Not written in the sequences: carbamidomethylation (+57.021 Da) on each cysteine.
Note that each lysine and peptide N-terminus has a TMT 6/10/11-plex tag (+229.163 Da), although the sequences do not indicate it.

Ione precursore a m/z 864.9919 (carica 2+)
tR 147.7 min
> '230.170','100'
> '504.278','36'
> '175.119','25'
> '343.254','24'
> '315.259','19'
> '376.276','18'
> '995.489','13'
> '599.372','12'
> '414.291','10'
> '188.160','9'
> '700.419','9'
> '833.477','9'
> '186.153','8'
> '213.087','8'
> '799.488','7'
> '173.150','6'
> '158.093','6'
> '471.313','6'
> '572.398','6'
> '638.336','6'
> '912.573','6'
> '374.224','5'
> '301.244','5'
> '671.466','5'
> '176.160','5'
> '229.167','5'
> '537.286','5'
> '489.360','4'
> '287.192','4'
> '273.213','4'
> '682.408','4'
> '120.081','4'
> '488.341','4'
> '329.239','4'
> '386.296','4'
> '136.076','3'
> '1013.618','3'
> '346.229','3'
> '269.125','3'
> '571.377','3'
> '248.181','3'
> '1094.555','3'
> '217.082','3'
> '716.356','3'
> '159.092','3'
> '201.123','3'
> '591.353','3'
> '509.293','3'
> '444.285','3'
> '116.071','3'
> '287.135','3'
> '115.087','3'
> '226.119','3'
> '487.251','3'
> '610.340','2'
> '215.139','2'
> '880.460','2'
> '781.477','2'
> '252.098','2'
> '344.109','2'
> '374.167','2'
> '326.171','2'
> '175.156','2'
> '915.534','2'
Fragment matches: [(158.093, "y_1-NH3"), (175.119, "y_1"), (230.170, "intact tag"), (287.135, "y_2-NH3"), (315.259, "a_1"), (326.171, "internal PDL"), (343.254, "b_1"), (374.167, "y_3-NH3"), (386.296, "a_2"), (414.291, "b_2"), (471.313, "b_3"), (487.251, "y_4-NH3"), (504.278, "y_4"), (571.377, "a_4"), (599.372, "b_4"), (682.408, "b_5-H2O"), (700.419, "b_5"), (716.356, "y_6"), (781.477, "b_6-H2O"), (799.488, "b_6"), (912.573, "b_7"), (1013.618, "b_8")]
ID: LAGQTVLTPDLSER (confident, 99%)
Chemical formula: C72[13C]4H130N19[15N]O25
Monoisotopic mass: 1727.9621 Da
Mass error: +4.2 ppm
Bond coverage: 10 of 13
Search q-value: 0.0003
Protein: phenylalanine--tRNA ligase (EHUX00137_LOCUS46952, R1F562)
Taxon: Emiliania huxleyi
Order not fixed by the main ion series: P9-D10, L11-E13
Another precursor seems to contribute: GSYTIEDVM[+15.9949]IK/2 at m/z 865.48, with b_2 374.224, y_1 376.276, y_2 489.360, b_3 537.286, b_4 638.336, b_6 880.460, b_7 995.489, b_8 1094.555

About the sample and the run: Species sampled: Emiliania huxleyi. Digest: trypsin. Instrument: Q Exactive HF, HCD.